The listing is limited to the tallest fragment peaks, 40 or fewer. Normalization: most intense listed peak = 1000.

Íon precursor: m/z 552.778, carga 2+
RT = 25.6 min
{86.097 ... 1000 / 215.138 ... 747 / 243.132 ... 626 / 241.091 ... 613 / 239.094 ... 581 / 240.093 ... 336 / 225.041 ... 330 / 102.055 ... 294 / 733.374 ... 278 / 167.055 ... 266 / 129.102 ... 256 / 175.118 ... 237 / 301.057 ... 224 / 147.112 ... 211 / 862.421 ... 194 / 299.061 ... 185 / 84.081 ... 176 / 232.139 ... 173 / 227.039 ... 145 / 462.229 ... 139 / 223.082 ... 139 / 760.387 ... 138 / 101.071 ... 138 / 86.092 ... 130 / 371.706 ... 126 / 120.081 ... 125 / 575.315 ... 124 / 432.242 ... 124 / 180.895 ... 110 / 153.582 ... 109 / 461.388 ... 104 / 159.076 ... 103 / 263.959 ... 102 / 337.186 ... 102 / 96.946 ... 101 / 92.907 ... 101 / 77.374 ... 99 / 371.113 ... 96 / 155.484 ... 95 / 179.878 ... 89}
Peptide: LEEGTITEGR
Posterior probability: 99%
Elemental formula: C45H77N13O19 | Monoisotopic mass: 1103.5459 Da | Share of listed intensity explained: 41% | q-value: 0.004 | Source protein: Small ribosomal subunit protein bS1 (rpsA, A0A0K2G782) | Taxon: Nitrospira moscoviensis | Observed mass: 1103.541 Da | Order taken from the database: L1-E2, G4-T5, T7-E8
Labelled peaks: 86.097 = immonium L/I, 102.055 = immonium E, 175.118 = y1, 215.138 = a2, 232.139 = y2, 243.132 = b2, 462.229 = y4, 575.315 = y5, 733.374 = y7, 862.421 = y8

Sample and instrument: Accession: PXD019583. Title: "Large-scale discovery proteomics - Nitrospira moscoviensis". The sample originates from Nitrospira moscoviensis. Sample details: run type: fraction series; strain: M-1; genome: NZ_CP011801.1; material: cells; medium: NOB mineral salts medium with nitrite; setting: membrane bioreactor, steady state; extract: soluble protein fraction, high pH reversed-phase fractionated; fraction: high pH fraction 1. The peptides result from digestion with trypsin. Instrument = Q Exactive.